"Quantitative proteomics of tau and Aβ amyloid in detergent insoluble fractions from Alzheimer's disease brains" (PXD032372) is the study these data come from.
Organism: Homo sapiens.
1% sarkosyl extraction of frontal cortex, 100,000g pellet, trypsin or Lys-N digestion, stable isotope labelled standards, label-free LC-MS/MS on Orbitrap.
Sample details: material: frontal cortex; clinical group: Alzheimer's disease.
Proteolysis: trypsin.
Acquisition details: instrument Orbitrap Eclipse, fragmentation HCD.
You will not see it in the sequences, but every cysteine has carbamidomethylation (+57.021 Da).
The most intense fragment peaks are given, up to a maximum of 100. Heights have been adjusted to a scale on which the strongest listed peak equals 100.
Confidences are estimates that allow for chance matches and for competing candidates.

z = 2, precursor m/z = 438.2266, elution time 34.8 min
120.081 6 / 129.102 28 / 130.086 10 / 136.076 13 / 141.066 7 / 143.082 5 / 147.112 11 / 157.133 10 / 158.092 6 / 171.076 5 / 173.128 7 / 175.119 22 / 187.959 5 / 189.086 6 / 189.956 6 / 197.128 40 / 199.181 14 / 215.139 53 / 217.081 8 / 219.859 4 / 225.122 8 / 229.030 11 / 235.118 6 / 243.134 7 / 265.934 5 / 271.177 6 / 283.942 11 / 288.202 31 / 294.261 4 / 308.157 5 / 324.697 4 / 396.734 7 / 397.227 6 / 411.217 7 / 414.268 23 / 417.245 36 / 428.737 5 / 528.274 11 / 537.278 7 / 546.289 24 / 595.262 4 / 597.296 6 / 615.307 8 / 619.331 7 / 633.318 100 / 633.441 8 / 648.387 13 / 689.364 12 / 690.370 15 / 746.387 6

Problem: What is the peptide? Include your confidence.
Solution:
1) ELSEELR 99%

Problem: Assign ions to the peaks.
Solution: y5 633.32, a2 215.14, y3 417.25, y2 288.20, y4 546.29, y1 175.12, y4-H2O 528.27, int SE 217.08, b2-H2O 225.12, y5-H2O 615.31, b2 243.13, y1-NH3 158.09, y2-NH3 271.18, int SE-CO 189.09, y5-H2O++ 308.16

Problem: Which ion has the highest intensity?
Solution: The peak at m/z 633.318 is the ion y5, which here means the last 5 residues (SEELR), charge 1+.

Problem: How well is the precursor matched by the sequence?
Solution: The computed m/z is 438.2271; the error is therefore -1.1 ppm.